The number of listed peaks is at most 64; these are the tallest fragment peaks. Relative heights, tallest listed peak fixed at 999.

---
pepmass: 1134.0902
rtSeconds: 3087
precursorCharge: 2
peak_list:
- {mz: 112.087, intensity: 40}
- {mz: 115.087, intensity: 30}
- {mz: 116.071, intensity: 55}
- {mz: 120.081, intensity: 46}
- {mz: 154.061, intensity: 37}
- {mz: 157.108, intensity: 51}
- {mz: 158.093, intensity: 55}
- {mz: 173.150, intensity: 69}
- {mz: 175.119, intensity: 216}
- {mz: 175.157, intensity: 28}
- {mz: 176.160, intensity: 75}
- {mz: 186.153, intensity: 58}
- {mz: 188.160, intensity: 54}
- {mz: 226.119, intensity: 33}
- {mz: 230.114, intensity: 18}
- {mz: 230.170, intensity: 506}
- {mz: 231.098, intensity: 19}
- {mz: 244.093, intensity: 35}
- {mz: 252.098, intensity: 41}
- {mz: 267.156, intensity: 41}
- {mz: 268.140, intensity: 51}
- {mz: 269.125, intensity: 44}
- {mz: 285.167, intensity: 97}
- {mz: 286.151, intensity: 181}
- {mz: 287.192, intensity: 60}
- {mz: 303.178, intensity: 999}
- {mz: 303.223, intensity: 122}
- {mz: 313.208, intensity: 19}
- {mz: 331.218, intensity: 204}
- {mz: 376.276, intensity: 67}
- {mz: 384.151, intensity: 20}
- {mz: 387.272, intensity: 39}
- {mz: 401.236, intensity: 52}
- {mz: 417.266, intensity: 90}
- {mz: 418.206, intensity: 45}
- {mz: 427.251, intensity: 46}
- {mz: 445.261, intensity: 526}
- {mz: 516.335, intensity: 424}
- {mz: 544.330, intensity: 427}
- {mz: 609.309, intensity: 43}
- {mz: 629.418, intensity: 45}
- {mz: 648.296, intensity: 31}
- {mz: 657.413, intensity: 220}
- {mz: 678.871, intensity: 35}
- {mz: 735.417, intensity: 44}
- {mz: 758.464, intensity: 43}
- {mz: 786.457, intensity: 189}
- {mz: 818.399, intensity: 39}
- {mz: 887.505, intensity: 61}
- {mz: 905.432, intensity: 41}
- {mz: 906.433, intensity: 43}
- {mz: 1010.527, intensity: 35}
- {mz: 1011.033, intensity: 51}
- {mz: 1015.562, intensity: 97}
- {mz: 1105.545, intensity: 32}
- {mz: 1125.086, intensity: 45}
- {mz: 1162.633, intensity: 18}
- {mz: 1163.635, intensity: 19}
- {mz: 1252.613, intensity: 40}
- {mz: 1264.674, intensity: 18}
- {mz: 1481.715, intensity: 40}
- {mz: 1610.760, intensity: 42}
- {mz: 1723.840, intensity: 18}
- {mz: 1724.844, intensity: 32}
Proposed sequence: [TMT6plex]-TNVIETQFTVSGLTEDQR (99%)
Modifications: a TMT 6/10/11-plex tag on the N-terminus | Calculated mass: 2266.1644 Da | Mass error: +0.6 ppm | Explained intensity: 83% | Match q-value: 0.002 | From protein: Titin (Ttn, A2ASS6) | Residues: 25362-25379 | Termini: one end was not made by the enzyme | Order not fixed by the main ion series: T9-V10, G12-L13, T14-E15
Assignments: 303.178 -> y2+ | 445.261 -> b2+ | 230.170 -> whole tag | 544.330 -> b3+ | 516.335 -> a3+ | 657.413 -> b4+ | 175.119 -> y1+ | 331.218 -> b1+ | 786.457 -> b5+ | 286.151 -> y2-NH3+ | 303.223 -> a1+ | 1015.562 -> b7+ | 285.167 -> y2-H2O+ | 417.266 -> a2+ | 887.505 -> b6+ | 158.093 -> y1-NH3+ | 157.108 -> y1-H2O+ | 427.251 -> b2-H2O+ | 120.081 -> Imm-F | 418.206 -> y3+ | 629.418 -> a4+ | 1125.086 -> p-H2O++ | 906.433 -> y8+ 13C | 758.464 -> a5+ | 1610.760 -> y14+ | 905.432 -> y8+ | 112.087 -> Imm-R-NH3 | 1252.613 -> y11+ | 1481.715 -> y13+ | 818.399 -> y7+ | 244.093 -> internal-DQ | 1105.545 -> y10+ | 1724.844 -> y15+ 13C | 648.296 -> y5+ | 1163.635 -> b8+ 13C | 231.098 -> internal-ET | 1162.633 -> b8+ | 1723.840 -> y15+ | 230.114 -> internal-TQ

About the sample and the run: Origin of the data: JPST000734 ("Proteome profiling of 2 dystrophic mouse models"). The specimen is from Mus musculus. Muscle cryosections lysed in SDS, filter-aided digestion with trypsin, TMT10plex labelling, IPG-IEF pH 3.7-4.9 peptide fractionation; nanoLC C18 with DMSO/formic acid gradient, Q Exactive data-dependent top-5 HCD. Conditions of this sample: strain: C57BL/6 background; material: tibialis anterior muscle; health: mixed: healthy and Duchenne muscular dystrophy models; time: 80 weeks of age; multiplexed genotypes: wild type, mdx, mdx52 (3 mice each); fraction: IEF fraction 24. Proteins were cut into peptides with trypsin. Tandem mass spectra were obtained on Q Exactive by means of HCD fragmentation.